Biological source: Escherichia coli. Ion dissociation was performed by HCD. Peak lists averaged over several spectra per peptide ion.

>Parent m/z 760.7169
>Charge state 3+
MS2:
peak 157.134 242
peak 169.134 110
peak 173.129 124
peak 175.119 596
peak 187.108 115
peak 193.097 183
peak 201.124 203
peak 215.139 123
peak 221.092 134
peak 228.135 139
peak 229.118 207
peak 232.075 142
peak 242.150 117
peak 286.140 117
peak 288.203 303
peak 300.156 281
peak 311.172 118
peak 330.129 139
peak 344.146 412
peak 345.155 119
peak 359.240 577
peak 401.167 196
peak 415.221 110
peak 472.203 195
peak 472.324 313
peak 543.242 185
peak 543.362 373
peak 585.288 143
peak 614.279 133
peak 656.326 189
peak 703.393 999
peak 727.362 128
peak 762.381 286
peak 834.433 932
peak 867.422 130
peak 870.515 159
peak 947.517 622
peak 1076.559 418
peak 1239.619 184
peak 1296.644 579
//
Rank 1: IDDVAAAAGTVGYELMC(+57.02)ALALR, probability 0.99
Formula: C98H162N26O32S2 | Calculated monoisotopic mass: 2279.1290 Da | Protein match: Alanine racemase, catabolic (dadX, P29012) | Order taken from the database: I1-D2, V4-A6, G9-V11
Assigned peaks:
175.119 y1
288.203 y2
359.240 y3
472.324 y4
543.362 y5
703.393 y6
834.433 y7
947.517 y8
1076.559 y9
1239.619 y10
1296.644 y11
229.118 b2
344.146 b3
585.288 b6
656.326 b7
727.362 b8
867.422 b10-H2O
201.124 a2
193.097 GY-CO internal
221.092 GY internal
232.075 C(+57.02)A internal
242.150 VAA internal
286.140 DVA internal
330.129 DDV internal
345.155 C(+57.02)AL internal
401.167 DDVA internal